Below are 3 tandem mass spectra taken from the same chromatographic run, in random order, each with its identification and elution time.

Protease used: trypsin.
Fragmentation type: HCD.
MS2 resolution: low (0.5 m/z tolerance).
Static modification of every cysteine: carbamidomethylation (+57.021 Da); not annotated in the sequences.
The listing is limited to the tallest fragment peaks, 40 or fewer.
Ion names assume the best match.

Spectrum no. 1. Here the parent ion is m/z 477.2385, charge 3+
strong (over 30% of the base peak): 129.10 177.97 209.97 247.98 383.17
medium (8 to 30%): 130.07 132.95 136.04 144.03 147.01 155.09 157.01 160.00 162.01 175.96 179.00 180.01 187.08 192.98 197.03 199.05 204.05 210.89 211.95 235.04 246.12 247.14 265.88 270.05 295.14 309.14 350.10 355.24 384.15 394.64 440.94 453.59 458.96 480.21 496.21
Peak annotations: 129.10 a1 or y1-H2O | 136.04 immonium Y | 147.01 y1 | 204.05 y2 | 270.05 b2 | 309.14 b5++ | 355.24 a3 | 383.17 b3 | 384.15 b3 iso1 | 394.64 b7++ | 480.21 b4
Likeliest peptide: RLIPHNGYCDGK
Certainty: 99%
Elution time: 24.1 minutes

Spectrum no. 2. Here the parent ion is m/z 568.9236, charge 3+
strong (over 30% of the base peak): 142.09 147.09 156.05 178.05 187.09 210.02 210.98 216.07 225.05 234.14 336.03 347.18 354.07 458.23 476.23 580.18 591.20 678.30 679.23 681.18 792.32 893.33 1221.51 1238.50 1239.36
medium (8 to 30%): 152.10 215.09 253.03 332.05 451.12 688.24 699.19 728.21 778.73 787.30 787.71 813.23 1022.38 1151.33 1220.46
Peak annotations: 147.09 y1 | 187.09 a2 | 215.09 b2 | 234.14 y2 | 347.18 y3 | 476.23 y4 | 591.20 y5 | 678.30 y6 | 688.24 y12++ | 787.30 y14-H2O++ | 792.32 y7 | 893.33 y8 | 1022.38 y9 | 1151.33 y10 | 1220.46 y11-H2O | 1238.50 y11 | 1239.36 y11 iso1
Likeliest peptide: LTDHSEETNSDELSK
Certainty: 99%
Elution time: 22.5 minutes

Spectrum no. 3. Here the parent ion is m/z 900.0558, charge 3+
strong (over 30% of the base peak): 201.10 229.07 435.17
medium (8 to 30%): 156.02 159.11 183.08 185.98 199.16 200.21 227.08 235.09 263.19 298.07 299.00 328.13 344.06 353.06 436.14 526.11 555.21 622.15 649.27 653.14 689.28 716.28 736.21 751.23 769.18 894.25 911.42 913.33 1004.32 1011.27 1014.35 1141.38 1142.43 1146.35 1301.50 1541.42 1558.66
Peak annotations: 156.02 y1 | 159.11 immonium W | 201.10 a2 | 227.08 y2 | 229.07 b2 | 298.07 y3 | 328.13 b3 | 435.17 y4 | 436.14 y4 iso1 | 649.27 y6 | 751.23 y13++ or b6-H2O | 769.18 b6 | 911.42 y8 | 1014.35 y18-NH3++ or y18-H2O++ | 1141.38 y10 | 1142.43 y10 iso1 | 1301.50 y11 | 1558.66 y14
Likeliest peptide: VEVYYDGQWGTVCDDDFTIHAAH
Certainty: 99%
Elution time: 64.7 minutes